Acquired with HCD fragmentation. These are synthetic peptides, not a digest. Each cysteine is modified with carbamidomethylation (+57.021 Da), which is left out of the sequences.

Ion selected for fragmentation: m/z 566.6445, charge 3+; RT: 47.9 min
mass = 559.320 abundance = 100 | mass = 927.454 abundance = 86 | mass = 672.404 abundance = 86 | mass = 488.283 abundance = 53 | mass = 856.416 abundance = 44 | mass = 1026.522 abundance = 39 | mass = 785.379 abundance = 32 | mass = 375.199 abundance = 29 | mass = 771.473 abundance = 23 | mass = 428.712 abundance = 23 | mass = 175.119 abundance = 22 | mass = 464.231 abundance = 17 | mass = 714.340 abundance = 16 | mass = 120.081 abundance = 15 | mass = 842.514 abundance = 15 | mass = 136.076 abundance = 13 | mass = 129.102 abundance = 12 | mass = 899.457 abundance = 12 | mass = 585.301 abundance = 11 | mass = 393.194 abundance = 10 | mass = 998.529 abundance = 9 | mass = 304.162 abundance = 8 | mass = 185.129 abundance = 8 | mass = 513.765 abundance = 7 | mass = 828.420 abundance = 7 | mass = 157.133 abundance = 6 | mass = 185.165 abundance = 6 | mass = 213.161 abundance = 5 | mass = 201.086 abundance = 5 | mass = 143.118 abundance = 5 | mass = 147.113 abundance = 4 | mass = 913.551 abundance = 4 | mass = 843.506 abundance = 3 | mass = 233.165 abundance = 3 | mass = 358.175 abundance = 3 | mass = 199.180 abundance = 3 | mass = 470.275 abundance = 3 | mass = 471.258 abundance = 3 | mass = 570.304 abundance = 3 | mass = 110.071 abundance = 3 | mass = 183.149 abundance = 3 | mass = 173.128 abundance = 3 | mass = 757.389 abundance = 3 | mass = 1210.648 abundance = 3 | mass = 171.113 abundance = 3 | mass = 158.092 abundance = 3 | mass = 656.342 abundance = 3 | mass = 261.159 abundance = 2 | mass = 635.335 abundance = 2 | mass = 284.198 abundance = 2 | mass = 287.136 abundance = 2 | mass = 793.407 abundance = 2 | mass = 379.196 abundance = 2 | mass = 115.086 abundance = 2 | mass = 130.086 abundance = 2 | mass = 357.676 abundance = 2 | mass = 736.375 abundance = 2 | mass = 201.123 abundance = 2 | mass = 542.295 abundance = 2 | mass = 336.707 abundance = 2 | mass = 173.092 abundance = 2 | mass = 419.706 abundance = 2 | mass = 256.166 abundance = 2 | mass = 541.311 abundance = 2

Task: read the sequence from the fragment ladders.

Precursor m/z 566.6445, charge 3+, neutral mass 1696.912 Da.

y series, read from the C-terminus, starting from water plus a proton (19.018):
y1 175.119: +156.101 = R
y2 304.162: +129.043 = E
y3 375.199: +71.037 = A
y4 488.283: +113.084 = L/I
y5 559.320: +71.037 = A
y6 672.404: +113.084 = L/I
y7 771.473: +99.069 = V
y8 842.514: +71.041 = A
y9 913.551: +71.037 = A
How far from the last y ion to MH+? 784.37 = an open gap

From the N-terminus, the b series, with one proton (1.007) as its origin:
b? 470.275: +469.268 = an open gap
b? 585.301: +115.026 = D
b? 714.340: +129.039 = E
b? 785.379: +71.039 = A
b? 856.416: +71.037 = A
b? 927.454: +71.038 = A
b? 1026.522: +99.068 = V
b? 1210.648: +184.126 = a mass that would fit A + L/I

Putting the steps together: <469.268>DEAAAVLALAER. This is not a full sequence. Read L as L or I.

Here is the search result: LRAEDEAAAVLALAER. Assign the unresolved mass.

- LRAE: calculated 469.265, observed 469.268
Its calculated mass is 1696.911 Da, and the precursor gives 1696.912.

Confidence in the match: almost certain
Annotation: 175.12 y1; 304.16 y2; 375.20 y3; 488.28 y4; 559.32 y5; 672.40 y6; 336.71 y6 2+; 771.47 y7; 842.51 y8; 913.55 y9; 470.28 b4; 585.30 b5; 714.34 b6; 357.68 b6 2+; 785.38 b7; 393.19 b7 2+; 856.42 b8; 428.71 b8 2+; 927.45 b9; 464.23 b9 2+; 1026.52 b10; 513.77 b10 2+; 570.30 b11 2+; 1210.65 b12; 158.09 y1-NH3; 287.14 y2-NH3; 358.18 y3-NH3; 471.26 y4-NH3; 541.31 y5-H2O; 542.30 y5-NH3; 419.71 b8-H2O 2+; 757.39 a7; 828.42 a8; 899.46 a9; 998.53 a10; 143.12 int. AV-CO; 157.13 int. LA-CO; 171.11 int. AV; 173.09 int. AE-CO; 185.13 int. LA; 185.17 int. VL-CO; 201.09 int. AE; 213.16 int. VL; 256.17 int. ALA; 284.20 int. AVL